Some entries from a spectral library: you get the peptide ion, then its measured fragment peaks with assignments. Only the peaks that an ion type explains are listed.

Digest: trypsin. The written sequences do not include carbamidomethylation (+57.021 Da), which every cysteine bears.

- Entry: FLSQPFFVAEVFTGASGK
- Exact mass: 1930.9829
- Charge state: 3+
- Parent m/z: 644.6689
m/z	INTENSITY [%]	label
102.055	12	imm E
120.081	100	imm F
129.102	11	y1-H2O
147.113	10	y1
171.112	5	internal VA
201.087	21	internal AE
201.122	6	internal LS
204.134	12	y2
216.098	10	internal SQ
217.134	12	internal PF-CO
233.165	28	a2
245.129	20	internal PF
261.160	17	b2
291.166	23	y3
300.155	11	internal VAE
362.204	9	y4
392.194	23	internal PFF
419.226	43	y5
458.237	10	b4-H2O
476.246	11	b4
491.267	12	internal PFFV
520.272	48	y6
649.332	6	y7-H2O
667.341	70	y7
691.347	10	internal PFFVAE
720.363	13	b6
766.405	23	y8
849.437	7	b7-H2O
867.443	11	b7
895.453	13	y9
948.482	10	b8-H2O
966.497	35	b8
Estimated confidence: secure